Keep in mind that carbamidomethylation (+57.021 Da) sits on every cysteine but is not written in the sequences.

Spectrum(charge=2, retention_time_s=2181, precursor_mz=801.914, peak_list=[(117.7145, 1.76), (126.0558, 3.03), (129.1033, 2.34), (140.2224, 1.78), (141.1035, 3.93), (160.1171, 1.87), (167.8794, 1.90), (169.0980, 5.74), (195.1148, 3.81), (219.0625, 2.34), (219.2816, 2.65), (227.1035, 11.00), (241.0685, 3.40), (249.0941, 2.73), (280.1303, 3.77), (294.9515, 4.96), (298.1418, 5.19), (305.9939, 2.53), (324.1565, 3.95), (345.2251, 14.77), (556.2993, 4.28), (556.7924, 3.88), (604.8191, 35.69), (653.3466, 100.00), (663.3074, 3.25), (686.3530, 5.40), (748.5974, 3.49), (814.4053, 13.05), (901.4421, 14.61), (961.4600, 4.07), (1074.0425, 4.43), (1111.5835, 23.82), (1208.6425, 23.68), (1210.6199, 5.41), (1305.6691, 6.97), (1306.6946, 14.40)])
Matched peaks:
345.2251 → y3 +GIR
686.3530 → y6 +PQ(deam)D
814.4053 → y8 +GA
901.4421 → y9 +S
1111.5835 → y11 +PL
556.2993 → y11++
1208.6425 → y12 +P
604.8191 → y12++
1305.6691 → y13 +P
653.3466 → y13++
169.0980 → b2 +AP
298.1418 → b3 +E
280.1303 → b3-H2O
141.1035 → a2
195.1148 → int(PP)
227.1035 → int(PE)
324.1565 → int(PEP)
Match: APEPPPLSGAPQ(deam)DGIR
How sure: 99%
Elemental formula: C70H111N19O24; Calculated monoisotopic mass: 1601.8049 Da; Organism: Homo sapiens

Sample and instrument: This one is from Homo sapiens. The fragmentation method was HCD.